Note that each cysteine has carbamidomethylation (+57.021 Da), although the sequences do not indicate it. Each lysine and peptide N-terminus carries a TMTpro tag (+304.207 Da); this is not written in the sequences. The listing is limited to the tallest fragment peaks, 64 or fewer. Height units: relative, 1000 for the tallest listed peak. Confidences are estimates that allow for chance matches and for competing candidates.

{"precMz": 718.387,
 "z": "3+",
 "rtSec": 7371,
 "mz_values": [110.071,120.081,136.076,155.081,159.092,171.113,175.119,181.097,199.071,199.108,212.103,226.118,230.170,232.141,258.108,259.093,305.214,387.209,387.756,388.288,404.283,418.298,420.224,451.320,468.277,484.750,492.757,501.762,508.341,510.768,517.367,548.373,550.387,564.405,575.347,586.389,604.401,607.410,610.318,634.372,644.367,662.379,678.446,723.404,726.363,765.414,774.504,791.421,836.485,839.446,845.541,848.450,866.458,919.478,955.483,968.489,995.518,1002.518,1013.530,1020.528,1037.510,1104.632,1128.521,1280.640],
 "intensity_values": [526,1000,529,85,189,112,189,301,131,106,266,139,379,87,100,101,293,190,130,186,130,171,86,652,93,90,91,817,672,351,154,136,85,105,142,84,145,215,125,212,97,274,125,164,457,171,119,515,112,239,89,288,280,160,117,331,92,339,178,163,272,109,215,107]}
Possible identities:
1) YEELECLYAAVGK, probability 0.99
PTMs: only the fixed ones | Share of listed intensity explained: 26% | Bonds covered: 9 of 12 | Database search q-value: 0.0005 | From protein: Transformation/transcription domain-associated protein (TRRAP, Q9Y4A5) | Protein positions: 2236-2248 | Precursor neutral mass: 2152.139 Da
Assignments:
imm Y: 136.076
cleaved tag: 305.214
y1: 451.320
b1: 468.277
y2: 508.341
y3: 607.410
y4: 678.446
b3: 726.363
b4: 839.446
b5: 968.489
b6: 1128.521

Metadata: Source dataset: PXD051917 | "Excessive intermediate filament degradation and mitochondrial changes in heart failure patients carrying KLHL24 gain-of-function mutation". The sample originates from Homo sapiens. The digest was prepared with trypsin. These are HCD spectra acquired on Orbitrap Exploris 480.